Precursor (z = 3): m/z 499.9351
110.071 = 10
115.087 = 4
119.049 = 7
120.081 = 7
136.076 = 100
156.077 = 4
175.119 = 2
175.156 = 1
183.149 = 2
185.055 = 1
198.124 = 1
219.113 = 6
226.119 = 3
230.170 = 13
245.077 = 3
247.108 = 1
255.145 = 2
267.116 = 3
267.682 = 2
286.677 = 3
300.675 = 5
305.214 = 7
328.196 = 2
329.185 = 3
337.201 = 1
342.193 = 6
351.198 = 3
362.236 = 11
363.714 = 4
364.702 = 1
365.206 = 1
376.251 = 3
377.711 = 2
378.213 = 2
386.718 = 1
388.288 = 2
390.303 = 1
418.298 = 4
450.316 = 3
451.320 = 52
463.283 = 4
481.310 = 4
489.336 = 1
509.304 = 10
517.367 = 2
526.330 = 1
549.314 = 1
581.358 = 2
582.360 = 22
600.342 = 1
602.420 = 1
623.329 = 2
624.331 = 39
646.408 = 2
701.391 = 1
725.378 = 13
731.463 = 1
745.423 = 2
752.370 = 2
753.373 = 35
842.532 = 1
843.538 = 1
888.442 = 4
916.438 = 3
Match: (tmtpro)-GFDEYMK(tmtpro) (almost certain)
PTMs: a TMTpro tag on the N-terminus and a TMTpro tag on K7; Matched intensity: 70%; Bond coverage: 6 of 6; From protein: Fatty acid-binding protein 5 (FABP5, Q01469); Residues: 18-24; Protein's organism: Homo sapiens; Observed mass: 1496.783 Da
Identified fragments: 120.081 [immonium F]; 136.076 [immonium Y]; 245.077 [int DE]; 305.214 [whole tag]; 362.236 [b1+]; 364.702 [y3-NH3++]; 451.320 [y1+]; 481.310 [a2+]; 509.304 [b2+]; 582.360 [y2+]; 624.331 [b3+]; 725.378 [a4+]; 745.423 [y3+]; 753.373 [b4+]; 888.442 [a5+]; 916.438 [b5+]

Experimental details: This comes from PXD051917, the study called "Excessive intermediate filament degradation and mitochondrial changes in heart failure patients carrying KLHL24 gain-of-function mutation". Sample origin: Homo sapiens. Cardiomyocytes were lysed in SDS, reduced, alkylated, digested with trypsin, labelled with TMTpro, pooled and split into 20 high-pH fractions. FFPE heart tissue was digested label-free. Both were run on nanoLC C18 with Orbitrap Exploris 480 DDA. Proteolytic enzyme: trypsin. The mass spectrometer used was Orbitrap Exploris 480, with HCD as the fragmentation method.